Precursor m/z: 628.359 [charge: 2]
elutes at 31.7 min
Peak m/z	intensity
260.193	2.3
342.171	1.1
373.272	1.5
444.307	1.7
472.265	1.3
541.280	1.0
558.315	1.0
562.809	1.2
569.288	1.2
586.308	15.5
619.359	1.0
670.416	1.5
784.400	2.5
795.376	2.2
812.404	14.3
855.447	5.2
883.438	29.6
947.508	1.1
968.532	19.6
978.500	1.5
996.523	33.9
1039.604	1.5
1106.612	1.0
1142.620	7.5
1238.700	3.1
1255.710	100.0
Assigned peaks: 260.193 -> y2; 373.272 -> y3; 444.307 -> y4; 472.265 -> b4; 558.315 -> a5; 562.809 -> b10++; 569.288 -> b5-NH3; 586.308 -> b5; 619.359 -> precursor-H2O++; 670.416 -> y6; 784.400 -> a7; 795.376 -> b7-NH3; 812.404 -> b7; 855.447 -> a8; 883.438 -> b8; 968.532 -> y9-H2O; 978.500 -> b9-H2O; 996.523 -> b9; 1106.612 -> b10-H2O; 1255.710 -> precursor
Best match: RLMANPEALKI
Probability correct: 99%
Alternative assignments: nothing close
Modified residues: none
Calculated monoisotopic mass: 1254.7118 Da
Backbone bonds with an ion: 6 of 10
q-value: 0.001
From protein: Guanylate-binding protein 1 (GBP1, P32455)
Protein positions: 20-30
Neutral mass: 1254.703 Da
Order not fixed by the main ion series: R1-A4, P6-E7

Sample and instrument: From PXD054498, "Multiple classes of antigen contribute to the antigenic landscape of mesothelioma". Sample source (organism): Homo sapiens. Sample details: material: pleural effusion cells; clinical group: epithelioid malignant pleural mesothelioma; extract: HLA class I peptides (W6/32 immunoprecipitation). Digestion: none; peptides measured without protease treatment. Instrument of acquisition: Bruker Daltonics timsTOF series.